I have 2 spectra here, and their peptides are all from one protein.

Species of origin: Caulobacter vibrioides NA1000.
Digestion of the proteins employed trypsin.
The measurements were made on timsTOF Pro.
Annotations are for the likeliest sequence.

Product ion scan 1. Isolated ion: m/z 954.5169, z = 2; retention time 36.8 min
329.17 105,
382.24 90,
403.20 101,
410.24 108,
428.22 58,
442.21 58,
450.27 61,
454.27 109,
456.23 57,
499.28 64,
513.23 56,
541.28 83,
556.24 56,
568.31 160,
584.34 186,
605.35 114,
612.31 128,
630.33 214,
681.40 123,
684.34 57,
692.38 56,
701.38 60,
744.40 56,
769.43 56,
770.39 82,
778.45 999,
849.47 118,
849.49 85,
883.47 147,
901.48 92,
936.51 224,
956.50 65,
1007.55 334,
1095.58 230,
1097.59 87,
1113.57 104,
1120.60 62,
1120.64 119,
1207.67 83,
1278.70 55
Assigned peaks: 584.34: y6; 681.40: y7; 778.45: y8; 849.49: y9; 936.51: y10; 1007.55: y11; 1120.64: y12; 1207.67: y13; 1278.70: y14; 499.28: b5; 630.33: b6; 701.38: b7; 901.48: b9; 410.24: b4-18; 612.31: b6-18; 684.34: b7-17; 770.39: b8-18; 883.47: b9-18; 1113.57: b12-17; 403.20: internal TVAM
Candidates:
- LNTVAMASLASAPPPPSGVK, very strong

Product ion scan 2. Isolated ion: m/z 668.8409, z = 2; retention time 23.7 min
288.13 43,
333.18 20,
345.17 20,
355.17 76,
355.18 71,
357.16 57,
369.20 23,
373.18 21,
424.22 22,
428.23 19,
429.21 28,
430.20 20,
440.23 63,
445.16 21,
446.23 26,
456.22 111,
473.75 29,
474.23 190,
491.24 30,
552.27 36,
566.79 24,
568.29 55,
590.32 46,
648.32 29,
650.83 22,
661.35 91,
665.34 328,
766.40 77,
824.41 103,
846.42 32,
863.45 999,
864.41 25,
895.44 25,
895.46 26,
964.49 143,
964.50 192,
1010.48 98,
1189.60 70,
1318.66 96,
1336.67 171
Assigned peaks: 369.20: y3; 440.23: y4; 568.29: y6; 665.34: y7; 333.18: y7^2+; 766.40: y8; 863.45: y9; 964.50: y10; 373.18: b3; 474.23: b4; 648.32: y7-17; 846.42: y9-17; 473.75: y10-18^2+; 566.79: y11-18^2+; 355.18: b3-18; 456.22: b4-18; 1336.67: p; 288.13: internal WT; 424.22: internal PTPGA
Candidates:
- VSWTPTPGAAGHR, very strong

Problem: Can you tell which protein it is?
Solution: M28 Zn-Peptidase (CCNA_00933, A0A0H3C4Z2).

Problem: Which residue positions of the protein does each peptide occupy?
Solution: LNTVAMASLASAPPPPSGVK (355-374), VSWTPTPGAAGHR (385-397).

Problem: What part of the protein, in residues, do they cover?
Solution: Coverage = 33/468 residues = 7%.